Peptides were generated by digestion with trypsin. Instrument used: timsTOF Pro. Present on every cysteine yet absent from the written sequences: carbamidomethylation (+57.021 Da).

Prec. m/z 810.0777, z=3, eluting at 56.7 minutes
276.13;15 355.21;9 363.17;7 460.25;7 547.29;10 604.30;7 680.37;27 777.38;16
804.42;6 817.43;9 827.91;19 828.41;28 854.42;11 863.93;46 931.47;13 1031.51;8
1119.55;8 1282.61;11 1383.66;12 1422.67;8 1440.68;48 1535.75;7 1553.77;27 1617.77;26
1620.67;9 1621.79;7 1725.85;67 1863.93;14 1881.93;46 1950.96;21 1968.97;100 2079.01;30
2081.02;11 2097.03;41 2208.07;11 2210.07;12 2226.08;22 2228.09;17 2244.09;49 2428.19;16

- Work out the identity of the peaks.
  int. FQ (276.13), y3 (355.21), b4 (460.25), b5 (547.29), b6 (604.30), y6 (680.37), y14++ (777.38), y7 (817.43), y15++ (827.91), y15++ isotope (828.41), y16-H2O++ (854.42), y8 (931.47), y10 (1119.55), y11 (1282.61), y12 (1383.66), y13-H2O (1422.67), y13 (1440.68), y14-H2O (1535.75), y14 (1553.77), y16 (1725.85), y18-H2O (1863.93), y18 (1881.93), y19-H2O (1950.96), y19 (1968.97), y20-H2O (2079.01), y20 (2097.03), y21-H2O (2226.08), y21 (2244.09)

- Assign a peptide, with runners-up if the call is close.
  AIFQSGVATLGTYSTNHPLDHAK
Assignment confidence: 0.99
Could also be: n/a